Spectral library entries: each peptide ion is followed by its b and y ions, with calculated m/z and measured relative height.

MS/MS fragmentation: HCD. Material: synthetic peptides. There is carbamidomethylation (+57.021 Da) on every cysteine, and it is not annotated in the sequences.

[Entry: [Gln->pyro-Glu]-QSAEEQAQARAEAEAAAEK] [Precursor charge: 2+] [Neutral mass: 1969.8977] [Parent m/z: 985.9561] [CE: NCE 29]
147.113, 810 = y1
276.155, 680 = y2
347.193, 1000 = y3
399.151, 370 = b4
418.230, 700 = y4
489.267, 650 = y5
528.194, 210 = b5
641.787, 180 = b12^2
656.252, 130 = b6
677.305, 410 = b13^2
689.346, 410 = y7
722.363, 720 = y14^2
727.289, 490 = b7
741.826, 610 = b14^2
777.345, 340 = b15^2
786.884, 580 = y15^2
926.385, 140 = b9
1082.486, 190 = b10
1116.564, 330 = y11
1282.566, 590 = b12
1315.660, 360 = y13
1353.603, 450 = b13
1482.646, 790 = b14
1553.683, 520 = b15
1624.720, 670 = b16
1695.757, 590 = b17
1824.799, 400 = b18

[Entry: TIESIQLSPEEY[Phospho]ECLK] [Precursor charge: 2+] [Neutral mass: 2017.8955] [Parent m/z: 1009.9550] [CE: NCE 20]
344.182, 60 = b3
431.214, 60 = b4
544.298, 50 = b5
672.356, 170 = b6
738.310, 50 = y11^2
785.440, 260 = b7
872.472, 230 = b8
902.889, 210 = y14^2
1147.438, 670 = y8
1234.470, 1000 = y9
1347.554, 290 = y10
1475.612, 200 = y11

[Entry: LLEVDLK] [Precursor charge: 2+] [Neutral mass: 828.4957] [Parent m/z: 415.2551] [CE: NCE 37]
147.113, 590 = y1
227.175, 240 = b2
260.197, 1000 = y2
356.218, 20 = b3
375.224, 370 = y3
474.292, 190 = y4
570.313, 10 = b5
603.335, 280 = y5
716.419, 160 = y6

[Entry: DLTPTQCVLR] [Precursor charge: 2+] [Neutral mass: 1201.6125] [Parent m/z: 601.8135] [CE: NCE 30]
175.119, 50 = y1
229.118, 380 = b2
288.203, 30 = y2
330.166, 120 = b3
387.271, 20 = y3
388.708, 20 = y6^2
437.234, 720 = y7^2
487.758, 240 = y8^2
547.302, 90 = y4
675.361, 120 = y5
776.408, 160 = y6
873.461, 1000 = y7
974.509, 140 = y8

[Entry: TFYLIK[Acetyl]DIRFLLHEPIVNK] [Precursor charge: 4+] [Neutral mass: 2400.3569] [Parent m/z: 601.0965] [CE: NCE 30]
147.113, 60 = y1
249.123, 520 = b2
261.156, 200 = y2
360.224, 50 = y3
412.187, 130 = b3
418.735, 200 = y7^2
475.277, 40 = y8^2
493.633, 40 = y12^3
570.361, 350 = y5
626.372, 290 = y15^3
664.066, 400 = y16^3
699.404, 50 = y6
718.421, 1000 = y17^3
739.946, 60 = y12^2
767.444, 120 = y18^3
797.459, 190 = y13^2
836.462, 100 = y7
882.512, 240 = y14^2
939.054, 350 = y15^2
949.547, 40 = y8

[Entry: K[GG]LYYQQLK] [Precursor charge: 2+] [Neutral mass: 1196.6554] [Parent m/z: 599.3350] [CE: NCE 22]
147.113, 130 = y1
260.197, 80 = y2
356.229, 490 = b2
388.255, 60 = y3
469.740, 30 = b6^2
516.314, 110 = y4
519.293, 280 = b3
526.282, 20 = b7^2
679.377, 350 = y5
682.356, 80 = b4
810.414, 60 = b5
842.441, 1000 = y6
938.473, 80 = b6
955.525, 110 = y7
1051.557, 150 = b7

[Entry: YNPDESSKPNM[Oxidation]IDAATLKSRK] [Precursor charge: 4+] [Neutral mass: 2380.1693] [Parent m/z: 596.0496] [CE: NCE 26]
147.113, 38 = y1
278.114, 226 = b2
487.601, 19 = y13^3
559.310, 19 = y15^3
588.321, 76 = y16^3
631.335, 76 = y17^3
669.677, 76 = y18^3
702.028, 1000 = y19^3
730.898, 57 = y13^2
740.043, 19 = y20^3